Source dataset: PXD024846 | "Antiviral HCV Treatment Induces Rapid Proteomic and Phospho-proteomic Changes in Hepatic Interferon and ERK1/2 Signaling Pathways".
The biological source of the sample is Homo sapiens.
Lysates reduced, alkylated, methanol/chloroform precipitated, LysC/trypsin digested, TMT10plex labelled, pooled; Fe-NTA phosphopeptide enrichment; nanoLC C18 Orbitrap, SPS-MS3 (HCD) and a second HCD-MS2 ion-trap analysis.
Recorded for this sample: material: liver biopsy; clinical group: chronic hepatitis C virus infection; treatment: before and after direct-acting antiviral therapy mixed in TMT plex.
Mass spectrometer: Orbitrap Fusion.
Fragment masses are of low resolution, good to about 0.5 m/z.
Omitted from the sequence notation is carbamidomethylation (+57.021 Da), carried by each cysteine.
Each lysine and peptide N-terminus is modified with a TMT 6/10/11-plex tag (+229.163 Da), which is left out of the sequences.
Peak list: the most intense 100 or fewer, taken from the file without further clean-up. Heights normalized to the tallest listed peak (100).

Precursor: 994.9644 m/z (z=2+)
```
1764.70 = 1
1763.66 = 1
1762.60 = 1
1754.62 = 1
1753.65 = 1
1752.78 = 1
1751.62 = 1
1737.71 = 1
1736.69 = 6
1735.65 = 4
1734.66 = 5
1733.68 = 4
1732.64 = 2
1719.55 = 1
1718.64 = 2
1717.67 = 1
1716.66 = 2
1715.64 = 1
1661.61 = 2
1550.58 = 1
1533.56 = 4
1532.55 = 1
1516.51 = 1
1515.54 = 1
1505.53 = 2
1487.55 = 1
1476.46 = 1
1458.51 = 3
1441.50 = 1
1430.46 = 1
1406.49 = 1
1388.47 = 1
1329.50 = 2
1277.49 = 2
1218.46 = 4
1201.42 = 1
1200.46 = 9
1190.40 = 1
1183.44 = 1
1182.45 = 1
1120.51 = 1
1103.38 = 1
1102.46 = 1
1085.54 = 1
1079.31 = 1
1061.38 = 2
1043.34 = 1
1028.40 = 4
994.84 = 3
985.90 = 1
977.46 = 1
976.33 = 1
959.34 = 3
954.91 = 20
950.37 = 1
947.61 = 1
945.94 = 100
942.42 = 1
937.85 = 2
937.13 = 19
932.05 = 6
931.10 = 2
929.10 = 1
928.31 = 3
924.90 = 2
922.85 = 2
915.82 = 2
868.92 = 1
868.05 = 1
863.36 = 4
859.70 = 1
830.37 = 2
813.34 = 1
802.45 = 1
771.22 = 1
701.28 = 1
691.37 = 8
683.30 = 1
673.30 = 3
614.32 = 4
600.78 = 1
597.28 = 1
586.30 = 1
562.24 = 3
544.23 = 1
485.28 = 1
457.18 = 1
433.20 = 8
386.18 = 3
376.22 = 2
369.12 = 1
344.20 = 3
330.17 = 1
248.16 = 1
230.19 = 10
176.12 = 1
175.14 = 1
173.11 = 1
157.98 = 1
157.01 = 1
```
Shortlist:
- RVESEES(ph)GDEEGK - 99%
Modified residues: phosphorylation on S7
Calculated mass: 1987.9141 Da
Share of listed intensity explained: 50%
Bond coverage: 8 of 12
Taxon: Homo sapiens
Order taken from the database: V2-E3, S4-E5, G8-D9, G12-K13
Ion assignments: b1 386.18, y2 433.20, y3 562.24, b3 614.32, y4 691.37, b5 830.37, y6 863.36, prec-H3PO4^2+ 945.94, b6 959.34, b7-H3PO4 1028.40, y8-H3PO4 1061.38, b8-H3PO4 1085.54, b9-H3PO4 1200.46, b9-H3PO4 isotope 1201.42, y10-H3PO4 1277.49, b10-H3PO4 1329.50, y11-H3PO4 1406.49, b11-H3PO4 1458.51